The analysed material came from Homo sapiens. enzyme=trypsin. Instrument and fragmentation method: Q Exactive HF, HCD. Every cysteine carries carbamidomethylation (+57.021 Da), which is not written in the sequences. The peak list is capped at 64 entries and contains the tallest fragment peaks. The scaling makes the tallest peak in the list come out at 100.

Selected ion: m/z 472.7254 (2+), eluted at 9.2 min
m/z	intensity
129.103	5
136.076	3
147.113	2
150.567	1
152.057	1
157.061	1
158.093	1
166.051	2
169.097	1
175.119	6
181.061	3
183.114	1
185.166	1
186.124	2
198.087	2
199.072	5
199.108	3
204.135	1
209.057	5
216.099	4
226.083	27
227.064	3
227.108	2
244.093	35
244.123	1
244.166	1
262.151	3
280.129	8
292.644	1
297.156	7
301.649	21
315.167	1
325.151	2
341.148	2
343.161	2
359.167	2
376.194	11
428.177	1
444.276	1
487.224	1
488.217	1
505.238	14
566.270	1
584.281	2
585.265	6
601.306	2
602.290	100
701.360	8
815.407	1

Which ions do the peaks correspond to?
* 175.119 = y1
* 262.151 = y2
* 376.194 = y3
* 505.238 = y4
* 602.290 = y5
* 301.649 = y5++
* 701.360 = y6
* 815.407 = y7
* 244.093 = b2
* 343.161 = b3
* 158.093 = y1-NH3
* 359.167 = y3-NH3
* 487.224 = y4-H2O
* 584.281 = y5-H2O
* 585.265 = y5-NH3
* 292.644 = y5-H2O++
* 226.083 = b2-H2O
* 227.064 = b2-NH3
* 325.151 = b3-H2O
* 216.099 = a2
* 315.167 = a3
* 341.148 = internal-PEN
* 428.177 = internal-PENS

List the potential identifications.
ENVPENSR
Chance of being right: 99%

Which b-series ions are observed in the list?
b2 and b3.